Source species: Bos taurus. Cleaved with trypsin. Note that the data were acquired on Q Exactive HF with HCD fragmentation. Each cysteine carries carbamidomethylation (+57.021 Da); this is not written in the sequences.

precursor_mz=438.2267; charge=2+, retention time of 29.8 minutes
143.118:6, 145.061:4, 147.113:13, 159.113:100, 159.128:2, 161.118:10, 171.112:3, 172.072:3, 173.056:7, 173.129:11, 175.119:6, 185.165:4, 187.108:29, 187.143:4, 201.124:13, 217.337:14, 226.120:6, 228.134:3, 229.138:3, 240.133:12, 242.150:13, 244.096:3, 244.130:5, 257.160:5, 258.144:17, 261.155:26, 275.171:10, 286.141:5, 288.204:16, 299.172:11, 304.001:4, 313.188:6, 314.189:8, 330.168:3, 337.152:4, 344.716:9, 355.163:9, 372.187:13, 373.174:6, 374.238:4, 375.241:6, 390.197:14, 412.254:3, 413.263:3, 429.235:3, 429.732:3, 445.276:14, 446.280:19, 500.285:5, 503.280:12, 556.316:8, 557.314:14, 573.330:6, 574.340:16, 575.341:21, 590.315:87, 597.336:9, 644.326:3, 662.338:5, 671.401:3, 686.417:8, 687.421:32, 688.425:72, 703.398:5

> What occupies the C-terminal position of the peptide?
K = lysine.

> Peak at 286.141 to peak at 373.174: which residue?
The spacing comes out at 87.033. That corresponds to serine (S), residue mass 87.032.

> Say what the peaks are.
147.11: y1 +K
261.16: y2 +N
390.20: y3 +E
503.28: y4 +I
590.32: y5 +S
703.40: y6 +I
173.06: b2 +DG
286.14: b3 +I
373.17: b4 +S
244.13: y2-NH3
372.19: y3-H2O
355.16: b4-H2O
145.06: a2
258.14: a3
330.17: int. SIE

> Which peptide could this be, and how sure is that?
{"DGISIENK": "99%"}

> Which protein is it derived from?
Peptidyl-prolyl cis-trans isomerase FKBP9 (FKBP9, Q2KJC8), residues 262 to 269.

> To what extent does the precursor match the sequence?
Referenced to the computed m/z of 438.2271, the error is -0.9 ppm.